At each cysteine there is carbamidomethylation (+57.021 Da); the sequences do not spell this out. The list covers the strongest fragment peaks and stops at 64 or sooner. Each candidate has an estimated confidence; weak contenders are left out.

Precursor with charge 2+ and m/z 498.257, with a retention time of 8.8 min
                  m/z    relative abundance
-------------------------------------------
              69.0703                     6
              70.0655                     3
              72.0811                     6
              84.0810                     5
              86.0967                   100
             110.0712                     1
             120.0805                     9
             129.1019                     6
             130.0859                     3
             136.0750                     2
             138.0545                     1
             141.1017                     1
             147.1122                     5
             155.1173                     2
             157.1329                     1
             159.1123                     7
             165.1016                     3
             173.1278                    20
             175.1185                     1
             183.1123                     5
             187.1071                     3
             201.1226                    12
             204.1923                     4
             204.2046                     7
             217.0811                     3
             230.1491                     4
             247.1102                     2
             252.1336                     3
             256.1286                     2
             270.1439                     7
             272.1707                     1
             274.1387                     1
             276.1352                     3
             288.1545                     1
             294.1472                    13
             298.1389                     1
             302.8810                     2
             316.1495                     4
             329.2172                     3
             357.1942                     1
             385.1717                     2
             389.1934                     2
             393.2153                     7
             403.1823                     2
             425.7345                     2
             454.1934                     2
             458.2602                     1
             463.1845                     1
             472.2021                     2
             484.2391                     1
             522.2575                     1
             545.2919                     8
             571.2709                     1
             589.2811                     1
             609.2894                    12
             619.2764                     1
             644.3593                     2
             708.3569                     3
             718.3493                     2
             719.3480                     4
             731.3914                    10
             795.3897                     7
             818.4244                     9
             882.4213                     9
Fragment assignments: {"147.1122": "y(1)+ +K", "294.1472": "y(2)+ +M[+15.9949]", "393.2153": "y(3)+ +V", "522.2575": "y(4)+ +E", "609.2894": "y(5)+ +S", "708.3569": "y(6)+ +V", "795.3897": "y(7)+ +S", "882.4213": "y(8)+ +S", "201.1226": "b(2)+ +IS", "288.1545": "b(3)+ +S", "129.1019": "y(1)-H2O+", "130.0859": "y(1)-NH3+", "230.1491": "y(2)-CH4SO+", "276.1352": "y(2)-H2O+", "329.2172": "y(3)-CH4SO+", "458.2602": "y(4)-CH4SO+", "545.2919": "y(5)-CH4SO+", "644.3593": "y(6)-CH4SO+", "731.3914": "y(7)-CH4SO+", "389.1934": "y(7)-H2O++", "818.4244": "y(8)-CH4SO+", "183.1123": "b(2)-H2O+", "270.1439": "b(3)-H2O+", "173.1278": "a(2)+", "159.1123": "int. SV-CO", "187.1071": "int. SV", "217.0811": "int. SE", "247.1102": "int. VM[+15.9949]", "256.1286": "int. SSV-H2O", "274.1387": "int. SSV", "298.1389": "int. VSE-H2O", "316.1495": "int. VSE", "403.1823": "int. SVSE", "463.1845": "int. SEVM[+15.9949]", "72.0811": "V immonium", "84.0810": "K-NH3 immonium", "86.0967": "L/I immonium"}
Potential peptides:
#1 ISSVSEVM[+15.9949]K [almost certain, 99%]
PTMs: oxidation on M8
Elemental formula: C41H74N10O16S
Intensity explained: 81%
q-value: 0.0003
Protein match: MICOS complex subunit Mic60 (Immt, Q8CAQ8)
Residues: 111-119
Stretches of unproven order: none

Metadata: organism=Mus musculus. The proteins had been digested by trypsin. Instrument and fragmentation method: Q Exactive, HCD.